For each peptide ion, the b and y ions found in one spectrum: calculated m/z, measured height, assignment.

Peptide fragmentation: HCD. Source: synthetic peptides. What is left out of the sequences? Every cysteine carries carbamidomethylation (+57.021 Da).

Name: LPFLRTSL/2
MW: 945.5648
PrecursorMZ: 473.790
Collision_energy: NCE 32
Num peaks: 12
132.1019 6 y1
211.1441 9 b2
219.1339 1 y2
358.2125 2 b3
368.7213 2 y6(2+)
408.2423 1 b7(2+)
417.2476 100 y7(2+)
476.2827 11 y4
589.3668 44 y5
736.4352 93 y6
815.4774 2 b7
833.4880 47 y7

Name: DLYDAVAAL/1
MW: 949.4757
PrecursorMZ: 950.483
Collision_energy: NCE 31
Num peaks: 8
203.1390 8 y2
229.1183 33 b2
392.1816 37 b3
507.2086 48 b4
578.2457 100 b5
677.3141 28 b6
748.3512 22 b7
819.3883 7 b8

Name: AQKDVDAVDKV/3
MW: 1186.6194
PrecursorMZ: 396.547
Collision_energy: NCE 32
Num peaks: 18
118.0863 26 y1
200.1030 24 b2
222.1161 8 b4(2+)
230.6419 3 y4(2+)
246.1812 74 y2
328.1979 4 b3
329.1638 8 b6(2+)
361.2082 100 y3
443.2249 38 b4
460.2766 45 y4
494.7691 3 y9(2+)
531.3137 34 y5
542.2933 17 b5
646.3406 42 y6
657.3203 21 b6
728.3574 7 b7
745.4091 4 y7
860.4360 12 y8

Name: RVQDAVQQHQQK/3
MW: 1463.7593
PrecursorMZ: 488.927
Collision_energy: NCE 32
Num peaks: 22
147.1128 11 y1
250.1348 9 b4(2+)
256.1768 9 b2
270.6481 2 y4(2+)
275.1714 3 y2
285.6534 8 b5(2+)
384.2354 8 b3
403.2299 5 y3
448.2408 2 y7(2+)
483.7594 6 y8(2+)
499.2623 84 b4
531.7756 6 b9(2+)
540.2889 29 y4
570.2994 100 b5
595.8049 13 b10(2+)
659.8342 5 b11(2+)
668.3475 12 y5
669.3679 46 b6
796.4060 16 y6
797.4265 19 b7
895.4744 3 y7
925.4850 12 b8

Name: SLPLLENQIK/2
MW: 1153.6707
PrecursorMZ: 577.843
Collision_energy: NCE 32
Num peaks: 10
147.1128 4 y1
201.1234 7 b2
260.1969 2 y2
298.1761 3 b3
477.7846 100 y8(2+)
502.2984 7 y4
631.3409 14 y5
744.4250 46 y6
857.5091 18 y7
954.5618 25 y8

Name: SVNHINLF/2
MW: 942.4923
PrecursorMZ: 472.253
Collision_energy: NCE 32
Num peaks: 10
166.0863 100 y1
187.1077 10 b2
279.1703 13 y2
333.1719 5 b6(2+)
438.2096 45 b4
551.2936 46 b5
643.3562 2 y5
665.3365 99 b6
757.3992 4 y6
778.4206 22 b7

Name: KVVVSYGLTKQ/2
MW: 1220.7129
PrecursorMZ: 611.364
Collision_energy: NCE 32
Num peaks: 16
147.0764 54 y1
228.1707 27 b2
275.1714 31 y2
327.2391 38 b3
376.2191 27 y3
426.3075 23 b4
546.3246 27 y5
676.4028 12 b6
709.3879 12 y6
733.4243 15 b7
796.4199 73 y7
846.5084 54 b8
895.4883 65 y8
947.5560 50 b9
994.5568 100 y9
1093.6252 31 y10

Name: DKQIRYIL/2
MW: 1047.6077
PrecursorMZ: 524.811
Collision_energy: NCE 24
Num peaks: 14
132.1019 9 y1
244.1292 22 b2
245.1860 5 y2
372.1878 11 b3
402.7218 8 b6(2+)
408.2493 1 y3
459.2638 100 b7(2+)
467.2976 35 y7(2+)
485.2718 5 b4
564.3504 12 y4
641.3729 5 b5
677.4344 19 y5
804.4363 6 b6
805.4930 36 y6

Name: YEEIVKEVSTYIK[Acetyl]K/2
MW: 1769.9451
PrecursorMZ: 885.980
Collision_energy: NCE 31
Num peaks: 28
147.1128 15 y1
293.1132 51 b2
317.2183 83 y2
422.1558 100 b3
430.3024 20 y3
535.2399 36 b4
569.3293 10 y9(2+)
593.3657 11 y4
618.8635 7 y10(2+)
634.3083 14 b5
675.4056 5 y11(2+)
694.4134 9 y5
739.9269 27 y12(2+)
762.4033 2 b6
781.4454 30 y6
804.4482 10 y13(2+)
880.5139 26 y7
891.4458 17 b7
990.5142 18 b8
1009.5565 54 y8
1077.5463 3 b9
1137.6514 67 y9
1178.5940 9 b10
1236.7198 48 y10
1341.6572 9 b11
1349.8038 9 y11
1454.7413 12 b12
1478.8464 5 y12

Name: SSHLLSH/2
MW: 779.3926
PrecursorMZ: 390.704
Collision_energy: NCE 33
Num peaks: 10
156.0768 100 y1
175.0713 2 b2
243.1088 36 y2
303.6715 27 y5(2+)
312.1302 19 b3
347.1876 6 y6(2+)
356.1928 13 y3
425.2143 9 b4
469.2769 16 y4
538.2984 3 b5